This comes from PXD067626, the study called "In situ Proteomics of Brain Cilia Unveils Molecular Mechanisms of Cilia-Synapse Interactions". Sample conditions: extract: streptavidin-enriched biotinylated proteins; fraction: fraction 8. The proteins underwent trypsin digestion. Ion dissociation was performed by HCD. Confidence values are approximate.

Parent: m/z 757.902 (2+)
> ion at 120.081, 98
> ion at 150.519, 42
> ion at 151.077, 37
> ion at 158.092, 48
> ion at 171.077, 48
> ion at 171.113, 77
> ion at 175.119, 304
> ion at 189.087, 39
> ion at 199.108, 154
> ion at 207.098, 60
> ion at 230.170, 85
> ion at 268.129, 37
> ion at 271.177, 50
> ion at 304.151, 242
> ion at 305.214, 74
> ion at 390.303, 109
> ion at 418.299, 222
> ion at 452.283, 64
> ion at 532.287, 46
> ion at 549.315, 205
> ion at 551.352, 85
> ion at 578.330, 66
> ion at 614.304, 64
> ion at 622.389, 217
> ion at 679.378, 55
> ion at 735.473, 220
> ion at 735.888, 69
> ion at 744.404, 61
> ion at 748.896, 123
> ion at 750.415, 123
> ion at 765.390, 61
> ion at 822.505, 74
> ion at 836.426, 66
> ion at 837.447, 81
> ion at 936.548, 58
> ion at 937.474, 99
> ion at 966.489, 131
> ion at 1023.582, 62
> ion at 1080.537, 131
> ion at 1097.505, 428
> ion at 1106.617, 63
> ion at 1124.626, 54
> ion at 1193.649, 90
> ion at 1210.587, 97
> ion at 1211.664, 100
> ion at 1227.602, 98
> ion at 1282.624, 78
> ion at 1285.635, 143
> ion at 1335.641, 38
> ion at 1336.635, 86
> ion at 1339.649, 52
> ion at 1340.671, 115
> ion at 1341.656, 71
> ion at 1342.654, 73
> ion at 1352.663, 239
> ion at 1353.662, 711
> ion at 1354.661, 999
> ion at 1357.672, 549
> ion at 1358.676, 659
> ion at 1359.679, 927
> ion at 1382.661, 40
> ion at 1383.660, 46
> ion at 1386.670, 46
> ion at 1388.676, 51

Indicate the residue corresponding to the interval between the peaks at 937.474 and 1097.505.
The two peaks differ by 160.031; this matches cysteine (C) with carbamidomethylation, residue mass 160.031.

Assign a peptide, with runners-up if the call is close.
(tmtpro)-IC(cam)TASENFLR
P(correct): 99%

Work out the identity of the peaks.
imm. F 120.081
y(1)-NH3 158.092
y(1) 175.119
y(2)-NH3 271.177
cleaved tag 305.214
a(1) 390.303
b(1) 418.299
y(4)-NH3 532.287
y(4) 549.315
b(2) 578.330
b(3) 679.378
parent-H2O++ 748.896
b(4) 750.415
y(6) 765.390
y(7) 836.426
b(5) 837.447
y(8) 937.474
b(6) 966.489
b(7) 1080.537
y(9) 1097.505
b(8) 1227.602

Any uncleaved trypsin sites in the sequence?
The peptide contains none.

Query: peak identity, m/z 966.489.
The signal at m/z 966.489 corresponds to b(6), namely the first 6 residues (ICTASE), charge 1+.